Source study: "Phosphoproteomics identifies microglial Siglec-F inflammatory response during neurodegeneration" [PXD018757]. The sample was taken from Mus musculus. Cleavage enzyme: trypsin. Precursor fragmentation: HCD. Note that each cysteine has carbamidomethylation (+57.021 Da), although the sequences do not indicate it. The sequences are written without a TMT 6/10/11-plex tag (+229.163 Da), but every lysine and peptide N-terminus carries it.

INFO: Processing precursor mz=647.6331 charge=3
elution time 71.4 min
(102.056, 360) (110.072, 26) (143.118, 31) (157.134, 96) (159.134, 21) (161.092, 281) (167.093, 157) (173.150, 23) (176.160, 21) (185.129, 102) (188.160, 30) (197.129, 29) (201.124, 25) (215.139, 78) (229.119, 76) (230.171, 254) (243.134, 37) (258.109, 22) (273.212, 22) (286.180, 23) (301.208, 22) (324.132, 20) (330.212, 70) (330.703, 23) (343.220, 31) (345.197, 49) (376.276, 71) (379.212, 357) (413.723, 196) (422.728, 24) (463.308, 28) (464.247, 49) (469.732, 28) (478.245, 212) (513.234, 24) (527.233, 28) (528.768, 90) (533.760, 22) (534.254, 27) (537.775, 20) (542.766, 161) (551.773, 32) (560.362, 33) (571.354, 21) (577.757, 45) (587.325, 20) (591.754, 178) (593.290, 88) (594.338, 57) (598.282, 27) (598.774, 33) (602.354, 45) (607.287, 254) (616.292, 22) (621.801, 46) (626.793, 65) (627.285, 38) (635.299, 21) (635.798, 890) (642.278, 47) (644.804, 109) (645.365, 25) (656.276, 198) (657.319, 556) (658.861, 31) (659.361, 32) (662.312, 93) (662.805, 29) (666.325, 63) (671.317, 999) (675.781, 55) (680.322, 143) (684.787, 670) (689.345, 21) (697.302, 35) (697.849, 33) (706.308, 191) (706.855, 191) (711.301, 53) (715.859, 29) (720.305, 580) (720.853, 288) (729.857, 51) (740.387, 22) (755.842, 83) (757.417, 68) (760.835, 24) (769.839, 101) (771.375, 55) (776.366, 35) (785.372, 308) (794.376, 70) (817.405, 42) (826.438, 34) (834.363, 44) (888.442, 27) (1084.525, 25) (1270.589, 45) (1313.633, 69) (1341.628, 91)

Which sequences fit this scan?
ANRADS[+79.9663]EEEGAVELAA [0.99]

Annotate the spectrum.
102.056 (imm(E)), 157.134 (int LA-28), 161.092 (y2), 185.129 (int LA), 201.124 (int VE-28), 215.139 (int EL-28), 229.119 (int VE), 230.171 (whole tag), 243.134 (int EL), 258.109 (int EGA), 273.212 (a1), 286.180 (b3^2), 301.208 (b1), 379.212 (b5^2), 413.723 (b6-98^2), 478.245 (b7-98^2), 527.233 (b7^2), 542.766 (b8-98^2), 571.354 (b3), 591.754 (b8^2), 607.287 (b9-98^2), 635.798 (b10-98^2), 656.276 (b9^2), 671.317 (b11-98^2), 675.781 (b10-18^2), 684.787 (b10^2), 711.301 (b11-18^2), 720.305 (b11^2), 720.853 (b12-98^2), 740.387 (b5-17), 757.417 (b5), 760.835 (b12-18^2), 769.839 (b12^2), 785.372 (b13-98^2), 826.438 (b6-98), 834.363 (b13^2), 1084.525 (b8-98), 1270.589 (b10-98), 1341.628 (b11-98)

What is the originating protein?
Cytoplasmic dynein 1 intermediate chain 1 (Dync1i1, O88485), residues 613 to 628.